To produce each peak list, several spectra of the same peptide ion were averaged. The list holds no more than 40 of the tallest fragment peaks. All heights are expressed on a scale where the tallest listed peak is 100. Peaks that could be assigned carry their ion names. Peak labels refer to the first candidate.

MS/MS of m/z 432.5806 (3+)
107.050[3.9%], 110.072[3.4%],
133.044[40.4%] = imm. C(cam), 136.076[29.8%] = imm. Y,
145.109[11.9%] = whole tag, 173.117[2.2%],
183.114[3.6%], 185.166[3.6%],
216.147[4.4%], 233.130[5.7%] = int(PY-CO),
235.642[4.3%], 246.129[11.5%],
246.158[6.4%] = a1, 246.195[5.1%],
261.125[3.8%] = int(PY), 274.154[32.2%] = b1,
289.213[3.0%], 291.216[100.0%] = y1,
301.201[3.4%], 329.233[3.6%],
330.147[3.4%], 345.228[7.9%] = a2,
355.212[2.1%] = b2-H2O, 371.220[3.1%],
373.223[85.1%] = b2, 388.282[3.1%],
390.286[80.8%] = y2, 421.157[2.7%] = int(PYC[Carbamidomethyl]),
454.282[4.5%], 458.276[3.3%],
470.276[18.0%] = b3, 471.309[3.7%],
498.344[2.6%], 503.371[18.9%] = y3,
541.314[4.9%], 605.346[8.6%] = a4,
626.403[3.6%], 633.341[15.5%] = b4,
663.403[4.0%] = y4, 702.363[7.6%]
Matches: {"[iTRAQ4plex]-EVPYC[Carbamidomethyl]IVK[iTRAQ4plex]": 0.99}
Modified residues: an iTRAQ 4-plex tag on the N-terminus, carbamidomethylation on C5 and an iTRAQ 4-plex tag on K8
Chemical formula: C54[13C]6H98N12[15N]2O15S
Cleavages seen: 7 of 7

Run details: Species sampled: Plasmodium falciparum. Ions fragmented via HCD.